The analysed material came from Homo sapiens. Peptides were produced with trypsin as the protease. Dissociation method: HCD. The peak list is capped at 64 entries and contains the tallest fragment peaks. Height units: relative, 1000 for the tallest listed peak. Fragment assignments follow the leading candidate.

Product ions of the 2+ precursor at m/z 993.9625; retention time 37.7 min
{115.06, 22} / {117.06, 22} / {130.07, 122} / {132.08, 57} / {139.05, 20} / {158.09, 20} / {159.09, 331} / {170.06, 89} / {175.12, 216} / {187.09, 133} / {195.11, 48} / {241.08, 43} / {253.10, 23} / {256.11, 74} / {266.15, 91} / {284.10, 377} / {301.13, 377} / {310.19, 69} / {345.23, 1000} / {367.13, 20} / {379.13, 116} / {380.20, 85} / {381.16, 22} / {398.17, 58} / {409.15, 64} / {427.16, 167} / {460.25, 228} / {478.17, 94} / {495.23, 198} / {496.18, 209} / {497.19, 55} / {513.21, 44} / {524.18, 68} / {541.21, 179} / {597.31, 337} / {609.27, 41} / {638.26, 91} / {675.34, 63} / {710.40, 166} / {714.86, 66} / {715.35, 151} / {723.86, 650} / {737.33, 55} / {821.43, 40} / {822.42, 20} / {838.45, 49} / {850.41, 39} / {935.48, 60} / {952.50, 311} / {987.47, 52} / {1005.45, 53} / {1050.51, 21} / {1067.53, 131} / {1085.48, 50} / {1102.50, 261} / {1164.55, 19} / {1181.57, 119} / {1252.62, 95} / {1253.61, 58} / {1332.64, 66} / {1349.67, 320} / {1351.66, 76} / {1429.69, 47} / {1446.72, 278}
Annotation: 158.09 y_1-NH3, 159.09 Imm-W, 175.12 y_1, 195.11 internal PP, 241.08 b_2, 253.10 internal HD, 266.15 internal PPA, 301.13 internal WN, 345.23 y_3, 380.20 internal NPPA, 398.17 internal PAND, 409.15 b_3-H2O, 427.16 b_3, 460.25 y_4, 495.23 internal PPAND, 513.21 a_4, 524.18 b_4-NH3, 541.21 b_4, 597.31 y_5, 638.26 b_5, 675.34 y_12++, 710.40 y_6, 714.86 y_13-H2O++, 715.35 y_13-NH3++, 723.86 y_13++, 821.43 y_7-NH3, 838.45 y_7, 935.48 y_8-NH3, 952.50 y_8, 1050.51 y_9-NH3, 1067.53 y_9, 1164.55 y_10-NH3, 1181.57 y_10, 1252.62 y_11, 1332.64 y_12-NH3, 1349.67 y_12, 1429.69 y_13-NH3, 1446.72 y_13
Ranking:
* [Gln->pyro-Glu]-QEWNPPANDNQLHDGLR (prob. 99%)
Calculated mass: 1985.8980 Da | Error: +6.3 ppm | Intensity explained: 74% | Organism: Homo sapiens | Observed mass: 1985.910 Da